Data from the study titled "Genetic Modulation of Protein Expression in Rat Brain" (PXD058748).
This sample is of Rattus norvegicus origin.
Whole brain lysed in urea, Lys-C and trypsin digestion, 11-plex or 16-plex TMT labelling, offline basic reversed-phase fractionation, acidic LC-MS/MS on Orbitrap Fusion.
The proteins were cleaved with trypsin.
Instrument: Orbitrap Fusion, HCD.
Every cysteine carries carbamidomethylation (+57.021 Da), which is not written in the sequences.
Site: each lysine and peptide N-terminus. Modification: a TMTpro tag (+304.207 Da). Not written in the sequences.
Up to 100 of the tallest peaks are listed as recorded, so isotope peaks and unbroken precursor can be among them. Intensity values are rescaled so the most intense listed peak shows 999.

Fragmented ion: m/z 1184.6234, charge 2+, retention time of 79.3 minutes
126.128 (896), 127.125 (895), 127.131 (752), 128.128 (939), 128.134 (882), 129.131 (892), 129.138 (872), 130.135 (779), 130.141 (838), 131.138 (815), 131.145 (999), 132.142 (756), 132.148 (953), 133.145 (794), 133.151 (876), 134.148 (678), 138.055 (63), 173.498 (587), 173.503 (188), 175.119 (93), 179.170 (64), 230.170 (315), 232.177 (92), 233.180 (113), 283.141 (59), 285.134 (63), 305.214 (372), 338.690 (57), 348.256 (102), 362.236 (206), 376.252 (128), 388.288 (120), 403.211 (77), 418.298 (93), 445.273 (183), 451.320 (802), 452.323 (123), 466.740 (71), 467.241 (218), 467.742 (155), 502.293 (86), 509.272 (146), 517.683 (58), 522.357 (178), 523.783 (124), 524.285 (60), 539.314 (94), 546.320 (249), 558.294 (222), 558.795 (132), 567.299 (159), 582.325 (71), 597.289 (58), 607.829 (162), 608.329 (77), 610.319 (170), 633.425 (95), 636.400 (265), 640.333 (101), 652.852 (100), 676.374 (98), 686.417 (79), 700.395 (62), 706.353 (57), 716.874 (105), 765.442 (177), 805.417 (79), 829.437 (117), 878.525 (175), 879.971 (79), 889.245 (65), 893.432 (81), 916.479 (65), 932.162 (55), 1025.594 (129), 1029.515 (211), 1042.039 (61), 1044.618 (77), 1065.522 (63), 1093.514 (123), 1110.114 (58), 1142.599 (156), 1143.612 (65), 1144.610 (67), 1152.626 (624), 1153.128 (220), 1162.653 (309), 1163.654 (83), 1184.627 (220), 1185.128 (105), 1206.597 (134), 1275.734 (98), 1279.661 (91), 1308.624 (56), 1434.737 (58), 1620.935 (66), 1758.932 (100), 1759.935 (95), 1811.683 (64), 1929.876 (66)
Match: GM[Oxidation]TPGEAEIHFLENAK [very high]
PTMs: oxidation on M2; Chemical formula: C92[13C]14H168N22[15N]4O32S; Intensity explained: 79%; Backbone bonds with an ion: 12 of 15; Precursor neutral mass: 2367.232 Da
Marked peaks: 451.32 y1+, 522.36 y2+, 636.40 y3+, 765.44 y4+, 878.53 y5+, 1025.59 y6+, 1162.65 y7+, 1275.73 y8+, 1758.93 y13+, 879.97 y13++, 362.24 b1+, 509.27 b2+, 610.32 b3+, 893.43 b6+, 1093.51 b8+, 1206.60 b9+, 445.27 b2-CH4SO+, 546.32 b3-CH4SO+, 700.40 b5-CH4SO+, 829.44 b6-CH4SO+, 1029.52 b8-CH4SO+, 1142.60 b9-CH4SO+, 1279.66 b10-CH4SO+, 582.33 a3+, 1065.52 a8+, 1152.63 parent-CH4SO++, 1184.63 parent++, 597.29 int. PGEAEI, 305.21 cleaved tag, 126.13 reporter ion, 127.13 reporter ion, 127.13 reporter ion, 128.13 reporter ion, 128.13 reporter ion, 129.13 reporter ion, 129.14 reporter ion, 130.14 reporter ion, 130.14 reporter ion, 131.14 reporter ion, 131.15 reporter ion, 132.14 reporter ion, 132.15 reporter ion, 133.15 reporter ion, 133.15 reporter ion, 134.15 reporter ion, 452.32 y1+ isotope, 1143.61 b9-CH4SO+ isotope, 1144.61 b9-CH4SO+ 2nd isotope, 1153.13 parent-CH4SO++ isotope, 1163.65 y7+ isotope, 1185.13 parent++ isotope, 1759.94 y13+ isotope